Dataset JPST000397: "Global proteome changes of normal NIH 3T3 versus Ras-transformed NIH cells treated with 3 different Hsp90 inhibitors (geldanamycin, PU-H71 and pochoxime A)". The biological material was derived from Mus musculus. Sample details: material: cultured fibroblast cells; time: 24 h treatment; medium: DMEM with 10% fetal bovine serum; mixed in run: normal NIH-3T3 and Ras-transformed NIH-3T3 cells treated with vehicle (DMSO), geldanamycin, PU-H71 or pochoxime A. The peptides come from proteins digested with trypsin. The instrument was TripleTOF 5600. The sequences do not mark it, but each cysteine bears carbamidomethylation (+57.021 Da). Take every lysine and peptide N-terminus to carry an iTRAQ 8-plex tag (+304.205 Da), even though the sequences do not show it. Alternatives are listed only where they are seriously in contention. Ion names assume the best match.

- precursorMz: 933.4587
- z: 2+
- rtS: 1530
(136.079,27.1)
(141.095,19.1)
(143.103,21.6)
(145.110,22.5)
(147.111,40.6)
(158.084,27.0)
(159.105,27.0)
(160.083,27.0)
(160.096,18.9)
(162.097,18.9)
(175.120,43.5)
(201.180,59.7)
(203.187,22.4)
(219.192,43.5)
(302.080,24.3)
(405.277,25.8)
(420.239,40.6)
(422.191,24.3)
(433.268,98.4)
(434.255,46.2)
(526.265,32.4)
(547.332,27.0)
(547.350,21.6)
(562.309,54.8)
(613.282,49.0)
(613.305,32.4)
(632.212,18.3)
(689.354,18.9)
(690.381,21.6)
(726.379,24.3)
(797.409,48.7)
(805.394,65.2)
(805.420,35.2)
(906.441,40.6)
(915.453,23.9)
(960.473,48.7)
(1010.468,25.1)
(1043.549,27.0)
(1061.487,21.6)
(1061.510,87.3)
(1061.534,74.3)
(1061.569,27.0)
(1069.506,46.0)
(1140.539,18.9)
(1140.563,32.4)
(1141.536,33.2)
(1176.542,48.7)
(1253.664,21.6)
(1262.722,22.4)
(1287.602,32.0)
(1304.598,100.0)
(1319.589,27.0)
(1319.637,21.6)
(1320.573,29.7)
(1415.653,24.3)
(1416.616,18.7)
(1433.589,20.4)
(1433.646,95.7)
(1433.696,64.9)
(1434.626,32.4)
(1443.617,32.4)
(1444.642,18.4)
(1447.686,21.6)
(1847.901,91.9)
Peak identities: 1304.598 (y11); 433.268 (b1); 1433.646 (y12); 1061.534 (y9); 805.394 (b4); 562.309 (b2); 613.282 (y5); 797.409 (y7); 960.473 (y8); 1176.542 (y10); 1069.506 (b6); 175.120 (y1); 906.441 (b5); 526.265 (y4); 136.079 (Y immonium); 405.277 (a1); 726.379 (y6); 1415.653 (y12-H2O); 690.381 (b3); 1140.539 (b7); 1416.616 (y12-NH3)
Putative peptide: QEQDTYALSSYTR (confidence 99%)
PTMs: only the fixed ones
Formula: C73[13C]7H124N21[15N]O29
Monoisotopic mass: 1864.9110 Da
Error: -4.4 ppm
Share of listed intensity explained: 43%
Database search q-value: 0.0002
From protein: Acetyl-CoA acetyltransferase, mitochondrial (Acat1, Q8QZT1)
Position in protein: 206-218
Protein's organism: Mus musculus
Measured neutral mass: 1864.903 Da